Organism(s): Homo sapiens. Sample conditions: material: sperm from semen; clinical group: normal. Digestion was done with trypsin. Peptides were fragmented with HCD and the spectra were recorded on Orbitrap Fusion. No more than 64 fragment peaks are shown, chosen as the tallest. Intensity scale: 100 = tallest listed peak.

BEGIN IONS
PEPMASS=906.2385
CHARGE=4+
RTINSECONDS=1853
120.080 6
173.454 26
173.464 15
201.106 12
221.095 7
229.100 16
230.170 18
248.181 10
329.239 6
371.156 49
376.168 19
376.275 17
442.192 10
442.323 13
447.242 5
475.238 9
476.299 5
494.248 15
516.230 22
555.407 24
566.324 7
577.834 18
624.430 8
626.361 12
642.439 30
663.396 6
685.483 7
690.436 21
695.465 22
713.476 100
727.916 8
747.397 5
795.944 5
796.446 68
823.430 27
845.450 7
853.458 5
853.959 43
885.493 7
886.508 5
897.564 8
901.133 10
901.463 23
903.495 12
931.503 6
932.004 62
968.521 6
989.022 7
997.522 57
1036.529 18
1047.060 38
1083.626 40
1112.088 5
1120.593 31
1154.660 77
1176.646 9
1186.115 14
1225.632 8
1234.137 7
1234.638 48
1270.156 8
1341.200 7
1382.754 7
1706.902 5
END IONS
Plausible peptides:
#1 (+229.16)-VIISAPSADAPMFVMGVN(+0.98)HEK(+229.16)YDNSLK(+229.16), probability 0.99
Calculated mass: 3620.9191 Da
Matched intensity: 80%
Protein match: Glyceraldehyde-3-phosphate dehydrogenase (GAPDH, P04406)
Protein's organism: Homo sapiens
Stretches of unproven order: P6-S7, A8-D9, Y22-D23, N24-L26
Explained peaks:
120.080 imm F
201.106 internal-PM-CO
229.100 internal-PM
230.170 cleaved tag
329.239 b1
371.156 internal-PSAD
376.168 internal-PMF
376.275 y1
442.192 internal-PSADA
442.323 b2
475.238 internal-PMFV
555.407 b3
624.430 b4-H2O
642.439 b4
663.396 y7++
685.483 a5
690.436 y4
695.465 b5-H2O
713.476 b5
727.916 y8++
747.397 y15+++
796.446 y9++
823.430 y17+++
845.450 y10-NH3++
853.959 y10++
897.564 b7
903.495 y11++
932.004 y12++
968.521 y6
997.522 y13++
1047.060 y14++
1083.626 b9
1112.088 y15-NH3++
1120.593 y15++
1154.660 b10
1186.115 y16++
1225.632 y17-H2O++
1234.638 y17++
1270.156 y18++
1382.754 b12
1706.902 y10